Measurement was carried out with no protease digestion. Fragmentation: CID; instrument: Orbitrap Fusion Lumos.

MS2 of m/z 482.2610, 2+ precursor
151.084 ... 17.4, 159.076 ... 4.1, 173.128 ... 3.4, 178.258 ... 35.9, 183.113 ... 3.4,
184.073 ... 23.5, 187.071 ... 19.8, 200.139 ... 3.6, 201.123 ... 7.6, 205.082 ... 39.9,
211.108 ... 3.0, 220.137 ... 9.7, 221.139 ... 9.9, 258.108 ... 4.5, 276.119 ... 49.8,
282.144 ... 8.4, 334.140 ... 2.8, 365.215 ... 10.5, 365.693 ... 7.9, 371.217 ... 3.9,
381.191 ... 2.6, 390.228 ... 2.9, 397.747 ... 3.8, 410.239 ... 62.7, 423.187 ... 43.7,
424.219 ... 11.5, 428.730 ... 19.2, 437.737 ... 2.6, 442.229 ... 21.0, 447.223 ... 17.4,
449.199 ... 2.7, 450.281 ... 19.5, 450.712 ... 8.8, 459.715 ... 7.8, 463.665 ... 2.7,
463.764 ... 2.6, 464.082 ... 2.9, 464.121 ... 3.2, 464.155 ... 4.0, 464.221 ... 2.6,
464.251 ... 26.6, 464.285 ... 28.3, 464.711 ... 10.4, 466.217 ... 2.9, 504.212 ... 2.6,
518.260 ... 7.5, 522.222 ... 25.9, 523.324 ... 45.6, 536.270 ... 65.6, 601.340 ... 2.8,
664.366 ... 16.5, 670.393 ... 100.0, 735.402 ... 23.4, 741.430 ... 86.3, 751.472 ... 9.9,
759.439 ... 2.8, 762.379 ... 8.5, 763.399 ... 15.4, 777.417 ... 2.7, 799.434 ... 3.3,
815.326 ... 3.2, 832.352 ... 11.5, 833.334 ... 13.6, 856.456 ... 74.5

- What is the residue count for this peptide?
  9 residues long.

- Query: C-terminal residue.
  Alanine (A).

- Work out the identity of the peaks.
  m/z 205.082: y2+ +DA
m/z 276.119: y3+ +A
m/z 423.187: y4+ +F
m/z 536.270: y5+ +L
m/z 664.366: y6+ +K
m/z 735.402: y7+ +A
m/z 759.439: b7+
m/z 437.737: b8++ +D
m/z 187.071: y2-H2O+
m/z 258.108: y3-H2O+
m/z 518.260: y5-H2O+
m/z 211.108: b2-H2O+
m/z 282.144: b3-H2O+
m/z 410.239: b4-H2O+
m/z 523.324: b5-H2O+
m/z 670.393: b6-H2O+
m/z 741.430: b7-H2O+
m/z 371.217: b7-H2O++
m/z 856.456: b8-H2O+
m/z 428.730: b8-H2O++
m/z 201.123: a2+
m/z 200.139: internal-AK
m/z 334.140: internal-FAD
m/z 447.223: internal-LFAD

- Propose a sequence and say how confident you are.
  EVAKLFADA
ID confidence: 0.99
Alternative assignments: none found

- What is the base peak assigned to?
  The ion b6-H2O+ gives the peak at m/z 670.393; it corresponds to the first 6 residues (EVAKLF), charge 1+ after loss of water.

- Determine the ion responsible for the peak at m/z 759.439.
  The ion b7+ accounts for m/z 759.439: the first 7 residues (EVAKLFA), charge 1+.

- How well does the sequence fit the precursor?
  Using the theoretical m/z of 482.2609, one obtains an error of +0.2 ppm.